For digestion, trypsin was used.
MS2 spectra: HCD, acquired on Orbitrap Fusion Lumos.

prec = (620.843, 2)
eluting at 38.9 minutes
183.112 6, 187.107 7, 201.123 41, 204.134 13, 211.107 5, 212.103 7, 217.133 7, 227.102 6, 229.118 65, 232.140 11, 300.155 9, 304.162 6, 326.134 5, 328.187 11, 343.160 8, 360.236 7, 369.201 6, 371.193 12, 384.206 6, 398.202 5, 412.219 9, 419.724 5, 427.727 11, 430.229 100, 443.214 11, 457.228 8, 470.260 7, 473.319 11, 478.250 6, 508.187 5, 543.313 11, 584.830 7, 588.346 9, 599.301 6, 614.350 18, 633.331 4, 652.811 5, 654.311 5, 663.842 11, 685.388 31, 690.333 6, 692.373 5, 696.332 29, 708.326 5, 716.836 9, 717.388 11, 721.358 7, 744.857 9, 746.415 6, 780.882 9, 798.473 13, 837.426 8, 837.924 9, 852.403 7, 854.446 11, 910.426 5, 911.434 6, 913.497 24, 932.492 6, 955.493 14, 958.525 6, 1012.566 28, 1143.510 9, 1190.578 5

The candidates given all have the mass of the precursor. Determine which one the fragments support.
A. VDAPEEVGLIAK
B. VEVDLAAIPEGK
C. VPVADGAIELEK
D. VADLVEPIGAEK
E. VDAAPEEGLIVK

B: VEVDLAAIPEGK. Tally of matched b and y ions: 0 for A, 11 for B, 0 for C, 1 for D and 0 for E.

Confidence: 0.99
Annotated peaks:
y2-NH3 187.107
a2 201.123
y2 204.134
b2-H2O 211.107
PE internal 227.102
b2 229.118
DLA internal 300.155
b3 328.187
DLAA internal 371.193
y4-H2O 412.219
y4 430.229
b4 443.214
EVDL internal 457.228
y5 543.313
y6 614.350
y7 685.388
y8 798.473
y9 913.497
y10 1012.566
Likely also present: LNDDVNEEWINDKTR (3+, m/z 620.96): b3 343.160, y5 633.331, y6 746.415, y7 932.492, y9 1190.578